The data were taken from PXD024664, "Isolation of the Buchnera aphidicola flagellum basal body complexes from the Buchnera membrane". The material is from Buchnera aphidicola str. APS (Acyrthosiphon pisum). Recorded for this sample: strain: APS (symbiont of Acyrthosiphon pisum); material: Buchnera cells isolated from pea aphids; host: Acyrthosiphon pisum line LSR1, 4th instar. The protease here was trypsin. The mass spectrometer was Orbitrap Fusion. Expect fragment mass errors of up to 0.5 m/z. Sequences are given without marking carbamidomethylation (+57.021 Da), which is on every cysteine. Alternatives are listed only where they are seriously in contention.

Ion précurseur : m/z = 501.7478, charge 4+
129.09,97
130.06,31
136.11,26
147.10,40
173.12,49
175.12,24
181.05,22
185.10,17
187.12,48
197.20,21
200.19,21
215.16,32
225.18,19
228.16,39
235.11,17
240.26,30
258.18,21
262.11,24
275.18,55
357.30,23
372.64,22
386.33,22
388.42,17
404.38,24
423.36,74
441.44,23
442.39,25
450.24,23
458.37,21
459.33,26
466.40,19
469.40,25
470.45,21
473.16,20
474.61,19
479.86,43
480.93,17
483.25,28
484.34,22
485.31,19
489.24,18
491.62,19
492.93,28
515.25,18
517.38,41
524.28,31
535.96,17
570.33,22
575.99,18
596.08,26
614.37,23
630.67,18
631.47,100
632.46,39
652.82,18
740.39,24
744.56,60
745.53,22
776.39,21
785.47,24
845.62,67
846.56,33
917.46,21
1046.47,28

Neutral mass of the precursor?
2002.962 Da. Working: subtract the proton mass 1.00728 from the m/z, then multiply by 4.

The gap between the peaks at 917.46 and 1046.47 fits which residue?
A difference of 129.01 is observed; it matches glutamate (E), residue mass 129.04.

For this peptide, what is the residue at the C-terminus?
Residue: lysine (K).

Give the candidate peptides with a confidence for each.
#1 NM(ox)SHTESNELTLNLEKK (99%)

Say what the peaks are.
129.09 [y1-H2O+]; 147.10 [y1+]; 262.11 [b2+]; 275.18 [y2+]; 386.33 [y3-H2O+]; 404.38 [y3+]; 423.36 [y7++]; 450.24 [b8-H2O++]; 459.33 [b8++]; 479.86 [y8++]; 517.38 [y4+]; 631.47 [y5+]; 632.46 [y5+ 13C]; 744.56 [y6+]; 745.53 [y6+ 13C]; 845.62 [y7+]; 846.56 [y7+ 13C]; 917.46 [b8+]; 1046.47 [b9+]